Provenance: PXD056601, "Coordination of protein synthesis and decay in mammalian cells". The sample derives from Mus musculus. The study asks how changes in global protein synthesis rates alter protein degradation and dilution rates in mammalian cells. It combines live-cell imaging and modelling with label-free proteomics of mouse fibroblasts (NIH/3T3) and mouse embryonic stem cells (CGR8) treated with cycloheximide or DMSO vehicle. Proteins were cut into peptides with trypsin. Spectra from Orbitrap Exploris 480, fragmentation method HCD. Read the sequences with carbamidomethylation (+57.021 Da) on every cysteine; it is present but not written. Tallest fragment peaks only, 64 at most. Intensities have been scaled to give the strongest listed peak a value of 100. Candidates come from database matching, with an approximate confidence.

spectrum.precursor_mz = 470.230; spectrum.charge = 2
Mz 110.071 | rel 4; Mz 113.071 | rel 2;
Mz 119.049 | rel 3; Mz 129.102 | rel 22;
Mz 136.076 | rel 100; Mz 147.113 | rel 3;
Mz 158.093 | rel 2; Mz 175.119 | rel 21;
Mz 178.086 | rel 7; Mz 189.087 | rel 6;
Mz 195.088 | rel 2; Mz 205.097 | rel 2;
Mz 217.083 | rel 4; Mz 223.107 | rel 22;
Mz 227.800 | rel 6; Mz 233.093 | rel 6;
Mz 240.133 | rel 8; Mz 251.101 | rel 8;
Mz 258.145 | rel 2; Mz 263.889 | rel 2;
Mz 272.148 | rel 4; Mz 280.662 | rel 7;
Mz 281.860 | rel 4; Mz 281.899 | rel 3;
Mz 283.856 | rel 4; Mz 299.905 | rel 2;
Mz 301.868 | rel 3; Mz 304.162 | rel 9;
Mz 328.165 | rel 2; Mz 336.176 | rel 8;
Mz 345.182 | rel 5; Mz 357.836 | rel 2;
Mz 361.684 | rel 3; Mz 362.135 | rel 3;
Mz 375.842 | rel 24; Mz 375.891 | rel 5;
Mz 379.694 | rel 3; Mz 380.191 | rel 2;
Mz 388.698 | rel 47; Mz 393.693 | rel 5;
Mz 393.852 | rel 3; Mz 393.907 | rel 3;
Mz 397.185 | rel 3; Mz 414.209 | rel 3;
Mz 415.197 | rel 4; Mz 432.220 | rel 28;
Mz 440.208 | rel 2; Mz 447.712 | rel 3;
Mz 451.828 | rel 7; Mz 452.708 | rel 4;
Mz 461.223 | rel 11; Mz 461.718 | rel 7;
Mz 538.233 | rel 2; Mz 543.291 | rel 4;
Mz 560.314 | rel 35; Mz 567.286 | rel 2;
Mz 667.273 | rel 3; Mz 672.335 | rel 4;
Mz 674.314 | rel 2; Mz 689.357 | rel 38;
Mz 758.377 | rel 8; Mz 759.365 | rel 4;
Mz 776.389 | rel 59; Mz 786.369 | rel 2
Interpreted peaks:
175.119: y1 +R
304.162: y2 +E
432.220: y3 +Q
560.314: y4 +K
280.662: y4 2+
689.357: y5 +E
345.182: y5 2+
776.389: y6 +S
388.698: y6 2+
251.101: b2 +YS
158.093: y1-NH3
414.209: y3-H2O
415.197: y3-NH3
543.291: y4-NH3
272.148: y4-NH3 2+
672.335: y5-NH3
336.176: y5-H2O 2+
758.377: y6-H2O
759.365: y6-NH3
379.694: y6-H2O 2+
233.093: b2-H2O
362.135: b3-H2O
223.107: a2
461.223: p-H2O 2+
461.718: p-NH3 2+
189.087: int SE-CO
217.083: int SE
240.133: int EK-H2O
258.145: int EK
136.076: immonium Y
Best match: YSEKQER, probability 99%
PTMs: none
Molecular formula: C39H62N12O15
Intensity explained: 76%
Bonds covered: 6 of 6
From protein: Calponin-2 (Cnn2, Q08093)
Position in protein: 146-152
Measured neutral mass: 938.445 Da
Residues whose order the peaks leave open: none